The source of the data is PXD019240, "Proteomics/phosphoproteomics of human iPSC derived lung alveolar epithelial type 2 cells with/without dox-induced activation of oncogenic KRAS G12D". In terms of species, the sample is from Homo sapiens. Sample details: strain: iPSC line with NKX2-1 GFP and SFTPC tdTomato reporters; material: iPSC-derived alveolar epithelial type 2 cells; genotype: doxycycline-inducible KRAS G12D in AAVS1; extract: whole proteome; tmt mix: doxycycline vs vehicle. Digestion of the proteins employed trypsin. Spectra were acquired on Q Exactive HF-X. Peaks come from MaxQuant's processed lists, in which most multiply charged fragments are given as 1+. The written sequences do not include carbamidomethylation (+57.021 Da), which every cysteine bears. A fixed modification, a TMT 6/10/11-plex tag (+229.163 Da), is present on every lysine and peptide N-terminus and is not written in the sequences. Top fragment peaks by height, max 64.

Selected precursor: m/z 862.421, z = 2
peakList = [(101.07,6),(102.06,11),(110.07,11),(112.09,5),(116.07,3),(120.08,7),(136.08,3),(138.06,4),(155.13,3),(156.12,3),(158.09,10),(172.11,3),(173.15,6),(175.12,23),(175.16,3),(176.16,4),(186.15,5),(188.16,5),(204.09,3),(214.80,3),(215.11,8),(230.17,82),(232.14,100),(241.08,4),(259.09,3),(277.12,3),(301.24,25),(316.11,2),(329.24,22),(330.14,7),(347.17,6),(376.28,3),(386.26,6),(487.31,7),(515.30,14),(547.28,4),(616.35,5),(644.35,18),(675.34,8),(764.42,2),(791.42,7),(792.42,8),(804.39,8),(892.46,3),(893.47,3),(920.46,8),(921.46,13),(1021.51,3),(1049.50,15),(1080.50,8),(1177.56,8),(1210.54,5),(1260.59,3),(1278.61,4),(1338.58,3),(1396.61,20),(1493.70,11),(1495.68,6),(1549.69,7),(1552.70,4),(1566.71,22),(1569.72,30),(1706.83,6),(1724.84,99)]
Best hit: VGEEFEEQTVDGR
Chance of being right: 0.99
Modifications: only the fixed ones
Formula: C70[13C]4H115N18[15N]O28
Calculated monoisotopic mass: 1722.8263 Da
Matched intensity: 61%
Protein's organism: Homo sapiens
Neutral mass: 1722.827 Da
Labelled peaks:
- y1, 175.12
- y2, 232.14
- y3, 347.17
- y5, 547.28
- y6, 675.34
- y7, 804.39
- y9, 1080.50
- y11, 1338.58
- b1, 329.24
- b2, 386.26
- b3, 515.30
- b4, 644.35
- b5, 791.42
- b6, 920.46
- b7, 1049.50
- b8, 1177.56
- b9, 1278.61
- y1-17, 158.09
- y2-17, 215.11
- y3-17, 330.14
- b9-18, 1260.59
- a1, 301.24
- a3, 487.31
- a4, 616.35
- a6, 892.46
- a7, 1021.51
- int(EE-18), 241.08
- int(EE), 259.09
- int(EF), 277.12
- int(GEE), 316.11
- imm. Q, 101.07
- imm. E, 102.06
- imm. R-17, 112.09
- imm. F, 120.08
- intact tag, 230.17
- a6 isotope, 893.47